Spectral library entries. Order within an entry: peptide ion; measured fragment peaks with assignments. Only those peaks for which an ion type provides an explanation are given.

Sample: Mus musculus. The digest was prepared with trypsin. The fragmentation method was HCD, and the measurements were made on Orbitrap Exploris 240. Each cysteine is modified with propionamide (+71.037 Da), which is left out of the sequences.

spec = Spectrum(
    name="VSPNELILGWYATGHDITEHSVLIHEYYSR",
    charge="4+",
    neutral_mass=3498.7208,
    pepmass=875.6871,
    ms2=[(243.135, 97, "internal EL"), (244.095, 153, "internal NE"), (341.146, 999, "internal PNE"), (356.219, 90, "internal ELI"), (357.178, 316, "internal NEL"), (427.693, 265, "y6++"), (428.182, 188, "internal SPNE"), (454.230, 788, "internal PNEL"), (470.264, 147, "internal NELI"), (567.312, 369, "internal PNELI"), (588.278, 200, "y4+"), (633.831, 110, "y10++"), (640.334, 77, "b6+"), (680.402, 148, "internal PNELIL"), (702.365, 152, "y11++"), (717.319, 263, "y5+"), (743.371, 185, "y19+++"), (745.368, 80, "b20+++"), (797.728, 144, "y20+++"), (817.405, 83, "y13++"), (829.168, 236, "y28++++"), (829.417, 638, "y28++++ iso1"), (829.666, 632, "y28++++ iso2"), (854.381, 755, "y6+"), (859.754, 159, "y21+++"), (878.754, 732, "y22+++"), (916.448, 675, "y23+++"), (931.463, 148, "y15++"), (954.144, 352, "y24+++"), (967.466, 423, "y7+"), (991.843, 135, "y25+++"), (999.993, 156, "y16++"), (1028.500, 342, "y17++"), (1034.850, 93, "y26+++"), (1079.028, 392, "y18++"), (1080.542, 498, "y8+"), (1105.532, 419, "y19-H2O++"), (1114.547, 567, "y19++"), (1179.608, 207, "y9+"), (1187.580, 85, "y20-NH3++"), (1196.073, 431, "y20++"), (1266.650, 230, "y10+"), (1289.108, 126, "y21++"), (1317.633, 501, "y22++"), (1374.175, 334, "y23++"), (1403.702, 102, "y11+"), (1430.716, 131, "y24++")]
)
Conf.: 99%